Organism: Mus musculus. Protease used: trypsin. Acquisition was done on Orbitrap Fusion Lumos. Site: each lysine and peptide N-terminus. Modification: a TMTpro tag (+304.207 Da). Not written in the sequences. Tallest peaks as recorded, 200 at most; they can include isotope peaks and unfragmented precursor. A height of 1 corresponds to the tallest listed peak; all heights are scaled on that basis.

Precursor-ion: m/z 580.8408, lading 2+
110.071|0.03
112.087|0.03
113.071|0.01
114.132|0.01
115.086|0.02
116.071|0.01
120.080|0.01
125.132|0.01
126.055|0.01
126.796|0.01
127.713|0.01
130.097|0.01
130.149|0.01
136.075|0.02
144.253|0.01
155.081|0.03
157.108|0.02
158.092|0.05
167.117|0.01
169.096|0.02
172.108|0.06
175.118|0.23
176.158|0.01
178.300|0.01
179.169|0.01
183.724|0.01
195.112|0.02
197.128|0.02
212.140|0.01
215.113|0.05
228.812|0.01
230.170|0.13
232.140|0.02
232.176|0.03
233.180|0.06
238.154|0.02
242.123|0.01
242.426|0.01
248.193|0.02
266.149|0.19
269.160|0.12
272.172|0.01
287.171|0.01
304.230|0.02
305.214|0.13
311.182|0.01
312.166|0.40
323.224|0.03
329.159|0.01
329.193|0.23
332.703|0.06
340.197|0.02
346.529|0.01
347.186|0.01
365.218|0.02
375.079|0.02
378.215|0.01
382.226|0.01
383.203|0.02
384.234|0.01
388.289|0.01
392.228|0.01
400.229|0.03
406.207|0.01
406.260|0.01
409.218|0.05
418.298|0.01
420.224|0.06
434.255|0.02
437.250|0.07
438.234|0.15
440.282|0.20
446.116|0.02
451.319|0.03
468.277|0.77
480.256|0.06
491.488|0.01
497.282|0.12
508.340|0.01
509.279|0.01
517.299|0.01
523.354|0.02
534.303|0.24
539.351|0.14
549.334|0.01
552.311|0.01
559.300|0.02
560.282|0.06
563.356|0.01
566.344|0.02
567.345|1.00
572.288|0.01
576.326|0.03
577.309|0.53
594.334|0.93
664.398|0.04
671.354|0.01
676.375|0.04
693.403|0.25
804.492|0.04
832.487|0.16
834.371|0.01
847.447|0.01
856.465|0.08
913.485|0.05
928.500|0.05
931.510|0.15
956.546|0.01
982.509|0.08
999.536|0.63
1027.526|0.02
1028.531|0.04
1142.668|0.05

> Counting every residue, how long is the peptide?
Number of residues: 8.

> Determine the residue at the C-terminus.
Arginine (R)

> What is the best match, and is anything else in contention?
YVPPAPGR (99%)

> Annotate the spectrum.
567.35 b2, 594.33 y6, 468.28 b1, 577.31 y6-NH3, 312.17 y3-NH3, 693.40 y7, 329.19 y3, 175.12 y1, 440.28 a1, 266.15 int. PPA, 832.49 b5, 539.35 a2, 305.21 whole tag, 497.28 y5, 420.22 int. PPAPG, 480.26 y5-NH3, 158.09 y1-NH3, 215.11 y2-NH3, 676.38 y7-NH3, 804.49 a5, 664.40 b3, 112.09 imm. R-NH3, 400.23 y4, 155.08 int. PG, 365.22 int. VPPA, 195.11 int. PP, 157.11 y1-H2O, 136.08 imm. Y, 169.10 int. PA, 232.14 y2, 197.13 int. VP, 383.20 y4-NH3, 549.33 b2-H2O, 311.18 y3-H2O, 167.12 int. PP-CO